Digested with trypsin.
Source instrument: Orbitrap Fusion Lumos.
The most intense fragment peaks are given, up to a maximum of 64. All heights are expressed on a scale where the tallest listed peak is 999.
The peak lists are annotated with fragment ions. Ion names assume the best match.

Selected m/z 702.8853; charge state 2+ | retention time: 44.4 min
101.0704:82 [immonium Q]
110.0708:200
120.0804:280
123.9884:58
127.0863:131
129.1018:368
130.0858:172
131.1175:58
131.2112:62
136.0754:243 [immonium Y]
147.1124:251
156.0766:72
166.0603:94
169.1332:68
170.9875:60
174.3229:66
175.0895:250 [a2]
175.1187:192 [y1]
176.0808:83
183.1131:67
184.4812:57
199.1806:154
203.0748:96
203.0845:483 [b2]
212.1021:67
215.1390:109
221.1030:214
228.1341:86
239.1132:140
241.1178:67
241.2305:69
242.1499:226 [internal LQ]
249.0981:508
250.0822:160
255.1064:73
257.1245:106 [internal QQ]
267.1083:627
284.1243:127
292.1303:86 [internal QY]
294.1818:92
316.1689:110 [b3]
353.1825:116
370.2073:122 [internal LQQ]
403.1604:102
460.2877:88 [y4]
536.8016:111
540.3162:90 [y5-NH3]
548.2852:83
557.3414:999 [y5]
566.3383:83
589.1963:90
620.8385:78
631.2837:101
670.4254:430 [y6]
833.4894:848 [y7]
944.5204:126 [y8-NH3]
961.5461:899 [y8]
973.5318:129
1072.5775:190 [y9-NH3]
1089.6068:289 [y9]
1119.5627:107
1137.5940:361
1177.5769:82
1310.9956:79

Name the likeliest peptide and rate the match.
AMLQQYLPSVVR
Reliability: almost certain